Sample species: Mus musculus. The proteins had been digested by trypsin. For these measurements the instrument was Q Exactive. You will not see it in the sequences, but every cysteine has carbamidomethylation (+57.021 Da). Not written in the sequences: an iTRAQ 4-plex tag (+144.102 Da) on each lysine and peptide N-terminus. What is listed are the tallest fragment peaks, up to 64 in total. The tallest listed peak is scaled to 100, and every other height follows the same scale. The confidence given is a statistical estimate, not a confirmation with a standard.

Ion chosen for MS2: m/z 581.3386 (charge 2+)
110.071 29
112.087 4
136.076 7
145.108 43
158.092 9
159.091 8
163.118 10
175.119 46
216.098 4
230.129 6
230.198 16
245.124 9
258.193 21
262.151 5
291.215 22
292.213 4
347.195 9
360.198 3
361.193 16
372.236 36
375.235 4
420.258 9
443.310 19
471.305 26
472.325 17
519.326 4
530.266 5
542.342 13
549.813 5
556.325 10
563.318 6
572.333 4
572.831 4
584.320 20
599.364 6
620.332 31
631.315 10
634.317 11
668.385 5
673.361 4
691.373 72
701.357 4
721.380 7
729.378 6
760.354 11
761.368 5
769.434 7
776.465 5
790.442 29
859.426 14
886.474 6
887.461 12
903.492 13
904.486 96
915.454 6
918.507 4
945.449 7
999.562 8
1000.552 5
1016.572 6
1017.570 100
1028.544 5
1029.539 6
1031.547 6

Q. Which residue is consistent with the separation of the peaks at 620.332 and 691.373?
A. Here the gap is 71.041, a match for alanine (A) with its residue mass of 71.037.

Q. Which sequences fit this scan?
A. LNVAGSTLSR (almost certain)

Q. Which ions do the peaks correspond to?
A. 175.12 -> y1, 262.15 -> y2, 375.24 -> y3, 563.32 -> y5, 620.33 -> y6, 691.37 -> y7, 790.44 -> y8, 904.49 -> y9, 258.19 -> b1, 372.24 -> b2, 471.31 -> b3, 542.34 -> b4, 599.36 -> b5, 158.09 -> y1-17, 245.12 -> y2-17, 673.36 -> y7-18, 886.47 -> y9-18, 887.46 -> y9-17, 668.39 -> b6-18, 769.43 -> b7-18, 230.20 -> a1, 443.31 -> a3, 572.33 -> parent-18^2, 572.83 -> parent-17^2, 216.10 -> AGS internal, 112.09 -> imm(R-17), 145.11 -> whole tag

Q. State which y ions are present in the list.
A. y1, y2, y3, y5, y6, y7, y8 and y9.

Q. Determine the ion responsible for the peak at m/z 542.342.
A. The peak at m/z 542.342 is the ion b4, which here means the first 4 residues (LNVA), charge 1+.

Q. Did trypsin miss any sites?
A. Zero missed sites.

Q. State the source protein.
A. Actin-like protein 10 (Actl10, A2AKE7), residues 146 to 155.